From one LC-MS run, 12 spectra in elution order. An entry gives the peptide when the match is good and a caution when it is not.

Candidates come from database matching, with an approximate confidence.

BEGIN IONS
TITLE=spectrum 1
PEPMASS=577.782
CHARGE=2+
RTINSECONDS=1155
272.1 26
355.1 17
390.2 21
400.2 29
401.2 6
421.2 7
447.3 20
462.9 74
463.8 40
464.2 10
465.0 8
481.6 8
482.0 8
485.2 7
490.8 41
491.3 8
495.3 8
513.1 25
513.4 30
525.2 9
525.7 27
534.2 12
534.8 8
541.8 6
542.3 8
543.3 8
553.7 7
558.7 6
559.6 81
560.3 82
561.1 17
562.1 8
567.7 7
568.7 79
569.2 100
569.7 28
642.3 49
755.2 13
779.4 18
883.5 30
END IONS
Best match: SSSNHEIQPR - confident
Theoretical neutral mass: 1153.5476 Da; Backbone bonds with an ion: 7 of 9; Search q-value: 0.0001; Observed mass: 1153.549 Da; Order not fixed by the main ion series: P9-R10
Peaks accounted for: {"y2": 272.1, "y6++": 390.2, "y3": 400.2, "y3 isotope": 401.2, "y7++": 447.3, "a5": 485.2, "y8++ or b9++": 490.8, "y4": 513.4, "y9++": 534.2, "p-H2O++": 569.2, "y5": 642.3, "b7": 755.2, "y6": 779.4, "b8": 883.5}

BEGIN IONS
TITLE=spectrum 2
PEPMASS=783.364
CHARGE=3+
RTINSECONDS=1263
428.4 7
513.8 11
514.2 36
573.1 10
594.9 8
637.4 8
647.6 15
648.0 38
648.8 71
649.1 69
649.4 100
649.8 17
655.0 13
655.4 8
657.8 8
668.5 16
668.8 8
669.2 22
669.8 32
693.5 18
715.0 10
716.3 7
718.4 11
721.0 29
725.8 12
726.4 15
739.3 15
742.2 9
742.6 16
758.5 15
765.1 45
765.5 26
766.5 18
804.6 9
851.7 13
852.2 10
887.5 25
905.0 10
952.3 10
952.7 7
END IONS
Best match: STKEAEASPSGDTAEPEEKQEK - tentative
Observed mass: 2347.070 Da
Peaks accounted for: {"b4-H2O": 428.4, "b11-H2O++ or y4-H2O": 514.2, "y10++": 594.9, "b19+++": 649.4, "b14-H2O++": 657.8, "y16++": 851.7, "y7": 887.5, "y18++": 952.3}

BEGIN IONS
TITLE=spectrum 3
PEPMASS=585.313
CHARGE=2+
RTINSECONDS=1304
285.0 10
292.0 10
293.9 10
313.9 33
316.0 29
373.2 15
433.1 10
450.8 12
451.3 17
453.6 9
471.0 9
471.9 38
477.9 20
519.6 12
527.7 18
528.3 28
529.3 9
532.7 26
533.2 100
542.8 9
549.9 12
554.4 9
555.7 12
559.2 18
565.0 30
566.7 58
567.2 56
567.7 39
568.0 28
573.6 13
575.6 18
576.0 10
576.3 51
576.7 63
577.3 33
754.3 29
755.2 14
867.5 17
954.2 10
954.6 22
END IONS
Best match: NTSITYKNTK - fairly confident
Theoretical neutral mass: 1168.6088 Da; Backbone bonds with an ion: 4 of 9; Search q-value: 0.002; Observed mass: 1168.611 Da; Order not fixed by the main ion series: T5-K10
Peaks accounted for: {"b3-H2O": 285.0, "y8++": 477.9, "y9++": 528.3, "p-H2O++": 576.7, "y6": 754.3, "y6 isotope": 755.2, "y7": 867.5, "y8": 954.6}

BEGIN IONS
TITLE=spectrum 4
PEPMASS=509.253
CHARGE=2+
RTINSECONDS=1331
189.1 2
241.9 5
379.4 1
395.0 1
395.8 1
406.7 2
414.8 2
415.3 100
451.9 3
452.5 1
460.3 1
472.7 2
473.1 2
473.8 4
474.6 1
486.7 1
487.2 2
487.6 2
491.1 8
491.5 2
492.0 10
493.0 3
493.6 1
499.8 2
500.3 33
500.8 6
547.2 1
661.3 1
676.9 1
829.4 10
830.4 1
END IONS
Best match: STPANSVEGR - fairly confident
Theoretical neutral mass: 1016.4887 Da; Backbone bonds with an ion: 1 of 9; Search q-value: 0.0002; Observed mass: 1016.491 Da; Order not fixed by the main ion series: S1-T2, P3-R10
Peaks accounted for: {"y8++": 415.3, "p-H2O++": 500.3, "y8": 829.4, "y8 isotope": 830.4}

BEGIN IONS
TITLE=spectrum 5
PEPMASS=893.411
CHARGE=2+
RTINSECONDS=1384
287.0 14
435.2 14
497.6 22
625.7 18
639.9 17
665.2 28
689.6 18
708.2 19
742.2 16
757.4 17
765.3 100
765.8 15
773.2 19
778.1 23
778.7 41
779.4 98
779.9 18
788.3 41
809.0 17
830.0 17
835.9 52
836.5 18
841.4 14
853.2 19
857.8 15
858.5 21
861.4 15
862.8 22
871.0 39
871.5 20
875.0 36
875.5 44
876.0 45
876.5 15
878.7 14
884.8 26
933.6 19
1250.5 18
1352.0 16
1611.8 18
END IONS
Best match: YRDTTSESSNHYVAR - leaning
Observed mass: 1784.807 Da
Peaks accounted for: {"b3": 435.2, "y11++": 625.7, "b11++": 639.9, "y6-NH3": 742.2, "b7": 853.2, "y8": 933.6, "y11": 1250.5, "b14": 1611.8}

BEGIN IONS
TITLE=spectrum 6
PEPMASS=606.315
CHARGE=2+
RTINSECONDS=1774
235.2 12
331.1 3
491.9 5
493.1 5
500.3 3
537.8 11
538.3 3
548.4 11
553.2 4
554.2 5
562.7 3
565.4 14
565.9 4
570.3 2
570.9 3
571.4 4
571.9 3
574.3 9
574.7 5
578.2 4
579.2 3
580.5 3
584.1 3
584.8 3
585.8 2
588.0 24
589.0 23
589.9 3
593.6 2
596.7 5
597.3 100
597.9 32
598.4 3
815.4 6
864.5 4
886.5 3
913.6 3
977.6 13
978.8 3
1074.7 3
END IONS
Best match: HPLM[Oxidation]VVGTADR - fairly confident
Theoretical neutral mass: 1210.6128 Da; Backbone bonds with an ion: 3 of 10; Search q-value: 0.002; Observed mass: 1210.615 Da; Order not fixed by the main ion series: M4-R11
Peaks accounted for: {"b2": 235.2, "y10++": 537.8, "p-H2O++": 597.3, "y8": 864.5, "y9": 977.6, "y9 isotope": 978.8, "y10": 1074.7}

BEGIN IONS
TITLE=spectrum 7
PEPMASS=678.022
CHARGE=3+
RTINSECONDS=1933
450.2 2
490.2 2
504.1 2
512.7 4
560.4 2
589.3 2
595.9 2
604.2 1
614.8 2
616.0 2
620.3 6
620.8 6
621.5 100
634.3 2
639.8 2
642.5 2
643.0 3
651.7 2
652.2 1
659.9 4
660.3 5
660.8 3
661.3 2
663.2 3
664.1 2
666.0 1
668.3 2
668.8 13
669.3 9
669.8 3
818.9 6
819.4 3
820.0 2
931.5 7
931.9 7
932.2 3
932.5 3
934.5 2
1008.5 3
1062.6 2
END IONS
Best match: AVPKADVQEDSTGGVQKFR - fairly confident
Theoretical neutral mass: 2031.0385 Da; Backbone bonds with an ion: 3 of 18; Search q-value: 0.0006; Observed mass: 2031.044 Da; Order not fixed by the main ion series: A1-V2, P3-K4, A5-D10, S11-R19
Peaks accounted for: {"y9++": 490.2, "b12++ or y17+++": 621.5, "b14-H2O++": 669.3, "y15++": 818.9, "y17++": 931.5}

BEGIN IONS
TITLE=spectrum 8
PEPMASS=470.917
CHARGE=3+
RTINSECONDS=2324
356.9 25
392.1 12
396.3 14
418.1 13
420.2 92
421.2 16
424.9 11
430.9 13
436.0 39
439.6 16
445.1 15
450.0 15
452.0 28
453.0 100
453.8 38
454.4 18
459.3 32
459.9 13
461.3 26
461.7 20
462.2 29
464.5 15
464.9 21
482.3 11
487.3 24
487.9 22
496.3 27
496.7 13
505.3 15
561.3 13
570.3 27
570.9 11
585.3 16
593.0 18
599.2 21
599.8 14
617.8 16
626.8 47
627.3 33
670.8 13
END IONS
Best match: ASLTRFDSIGSTR - confident
Theoretical neutral mass: 1409.7263 Da; Backbone bonds with an ion: 4 of 12; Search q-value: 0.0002; Observed mass: 1409.729 Da; Order not fixed by the main ion series: A1-S2, T4-D7, S8-I9, G10-R13
Peaks accounted for: {"b7++": 396.3, "y4": 420.2, "y4 isotope": 421.2, "b9++": 496.3, "y10++": 570.3, "y11++": 626.8}

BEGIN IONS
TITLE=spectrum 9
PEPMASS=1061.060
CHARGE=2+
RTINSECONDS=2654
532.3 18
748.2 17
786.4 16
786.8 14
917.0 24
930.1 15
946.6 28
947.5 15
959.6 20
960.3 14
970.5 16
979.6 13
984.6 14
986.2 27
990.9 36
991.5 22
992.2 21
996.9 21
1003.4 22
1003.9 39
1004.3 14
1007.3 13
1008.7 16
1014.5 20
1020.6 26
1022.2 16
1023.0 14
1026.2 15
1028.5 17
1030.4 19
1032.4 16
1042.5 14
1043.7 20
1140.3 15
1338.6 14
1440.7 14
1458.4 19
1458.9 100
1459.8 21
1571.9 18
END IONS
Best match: YVTSVLPTEGQSLKGDEVAK - fairly confident
Theoretical neutral mass: 2120.1001 Da; Backbone bonds with an ion: 4 of 19; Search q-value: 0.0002; Observed mass: 2120.105 Da; Order not fixed by the main ion series: Y1-V2, T3-V5, P7-Q11, S12-K20
Peaks accounted for: {"y15++": 786.8, "y18++": 930.1, "y9": 946.6, "y9 isotope": 947.5, "y14": 1458.9, "y14 isotope": 1459.8, "y15": 1571.9}

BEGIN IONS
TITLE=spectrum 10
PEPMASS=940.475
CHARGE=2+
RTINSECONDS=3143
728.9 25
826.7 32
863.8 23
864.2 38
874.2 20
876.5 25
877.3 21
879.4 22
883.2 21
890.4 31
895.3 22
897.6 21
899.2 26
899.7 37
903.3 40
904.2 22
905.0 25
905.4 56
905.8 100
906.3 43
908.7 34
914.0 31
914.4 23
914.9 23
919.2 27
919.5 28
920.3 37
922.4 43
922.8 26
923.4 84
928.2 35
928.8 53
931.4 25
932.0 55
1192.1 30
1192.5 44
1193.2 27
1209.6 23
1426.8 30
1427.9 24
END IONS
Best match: GPGLVTFGPDRVTEFC[Carbamidomethyl]K - fairly confident
Theoretical neutral mass: 1878.9298 Da; Backbone bonds with an ion: 3 of 16; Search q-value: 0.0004; Observed mass: 1878.935 Da; Order not fixed by the main ion series: G1-P2, G3-V5, T6-E14, F15-K17
Peaks accounted for: {"y12++": 728.9, "y15++": 863.8, "p-H2O++": 931.4, "b14": 1426.8, "b14 isotope": 1427.9}

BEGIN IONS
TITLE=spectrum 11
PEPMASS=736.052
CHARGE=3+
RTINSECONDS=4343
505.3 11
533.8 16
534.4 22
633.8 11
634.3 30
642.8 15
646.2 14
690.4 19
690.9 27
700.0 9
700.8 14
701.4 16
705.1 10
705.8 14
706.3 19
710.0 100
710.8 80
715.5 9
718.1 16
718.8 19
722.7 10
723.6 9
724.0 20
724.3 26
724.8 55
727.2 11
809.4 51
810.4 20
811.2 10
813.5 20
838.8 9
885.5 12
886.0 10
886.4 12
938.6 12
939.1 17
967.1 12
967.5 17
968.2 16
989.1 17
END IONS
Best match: QLAGGLDTLTLNSLYDDGALR - tentative
Observed mass: 2205.134 Da
Peaks accounted for: {"b13++": 642.8, "y6": 646.2, "y7": 809.4, "y7 isotope": 810.4}

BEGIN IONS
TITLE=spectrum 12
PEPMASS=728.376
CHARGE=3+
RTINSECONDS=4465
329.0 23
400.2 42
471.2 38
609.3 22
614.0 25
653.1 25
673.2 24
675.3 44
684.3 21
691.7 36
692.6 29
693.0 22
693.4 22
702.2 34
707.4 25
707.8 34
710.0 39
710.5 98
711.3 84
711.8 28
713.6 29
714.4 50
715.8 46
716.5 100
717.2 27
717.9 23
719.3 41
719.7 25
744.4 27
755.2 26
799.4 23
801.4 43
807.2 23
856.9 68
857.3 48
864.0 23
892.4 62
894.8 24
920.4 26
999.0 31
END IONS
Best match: [Gln->pyro-Glu]-QC[Carbamidomethyl]GAAPGDLILFGVGPVTSVNK - fairly confident
Theoretical neutral mass: 2182.1092 Da; Backbone bonds with an ion: 7 of 21; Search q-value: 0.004; Observed mass: 2182.106 Da; Order not fixed by the main ion series: Q1-G3, P6-I10, L11-F12, G13-V14, P16-K22
Peaks accounted for: {"b3": 329.0, "b4": 400.2, "b5": 471.2, "y12++": 609.3, "b12++": 614.0, "b14++": 691.7, "y14-H2O++": 713.6, "y7": 744.4, "y16-H2O++": 799.4, "y8": 801.4, "y17++": 856.9, "y18++": 892.4}

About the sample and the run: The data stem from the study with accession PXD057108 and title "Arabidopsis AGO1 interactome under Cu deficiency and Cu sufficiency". Sample: Arabidopsis thaliana. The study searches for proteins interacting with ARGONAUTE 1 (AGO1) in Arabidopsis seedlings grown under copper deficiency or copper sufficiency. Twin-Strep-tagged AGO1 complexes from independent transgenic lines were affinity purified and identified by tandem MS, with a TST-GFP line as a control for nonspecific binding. Experimental condition: strain: Col-0; material: seedlings; time: 12 days growth; extract: Strep-Tactin affinity purification of TST-AGO1 complexes. Protease used: trypsin. Acquired on Orbitrap Fusion with CID. Fragment tolerance: 0.5 m/z.